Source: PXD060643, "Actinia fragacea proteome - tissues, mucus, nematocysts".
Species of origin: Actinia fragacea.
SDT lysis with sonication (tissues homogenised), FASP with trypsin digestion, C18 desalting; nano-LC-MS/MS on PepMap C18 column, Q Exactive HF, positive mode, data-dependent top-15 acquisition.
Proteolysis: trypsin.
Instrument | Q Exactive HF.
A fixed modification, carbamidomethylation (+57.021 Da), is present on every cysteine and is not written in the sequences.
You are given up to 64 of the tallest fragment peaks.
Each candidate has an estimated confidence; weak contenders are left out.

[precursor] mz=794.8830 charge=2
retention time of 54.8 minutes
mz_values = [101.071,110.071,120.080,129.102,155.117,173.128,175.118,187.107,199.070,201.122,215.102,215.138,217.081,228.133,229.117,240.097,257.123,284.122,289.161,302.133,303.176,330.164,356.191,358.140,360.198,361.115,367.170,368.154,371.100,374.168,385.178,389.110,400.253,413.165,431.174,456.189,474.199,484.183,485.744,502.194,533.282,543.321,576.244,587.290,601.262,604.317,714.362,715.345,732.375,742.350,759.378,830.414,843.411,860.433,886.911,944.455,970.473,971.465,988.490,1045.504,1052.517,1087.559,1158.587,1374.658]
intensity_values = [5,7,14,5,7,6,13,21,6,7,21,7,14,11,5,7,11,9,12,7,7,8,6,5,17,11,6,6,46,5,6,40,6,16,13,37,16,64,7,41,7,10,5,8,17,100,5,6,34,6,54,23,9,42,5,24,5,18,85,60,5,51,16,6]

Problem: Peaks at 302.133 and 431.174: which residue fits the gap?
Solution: The peaks are 129.041 apart, matching glutamate (E) with residue mass 129.043.

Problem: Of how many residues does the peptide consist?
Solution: Its length is 15 residues.

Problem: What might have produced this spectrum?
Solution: DVSEITNAPEMLGGR
Confidence: 99%

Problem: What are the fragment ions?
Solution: 175.118 -> y1 | 187.107 -> a2 | 215.102 -> b2 | 228.133 -> int LGG | 284.122 -> b3-H2O | 289.161 -> y3 | 302.133 -> b3 | 330.164 -> int SEI | 358.140 -> int PEM | 413.165 -> b4-H2O | 431.174 -> b4 | 533.282 -> y5 | 742.350 -> y7-NH3 | 759.378 -> y7 | 830.414 -> y8 | 944.455 -> y9 | 1045.504 -> y10 | 1158.587 -> y11 | 1374.658 -> y13

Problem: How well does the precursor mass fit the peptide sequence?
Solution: theoretical_mz=794.8854; error=-3.0 ppm.

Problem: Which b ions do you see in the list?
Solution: b2, b3 and b4.

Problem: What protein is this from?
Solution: Bifunctional purine biosynthesis protein ATIC (LOC116304669, A0A6P8ITK9, Actinia tenebrosa), residues 54 to 68.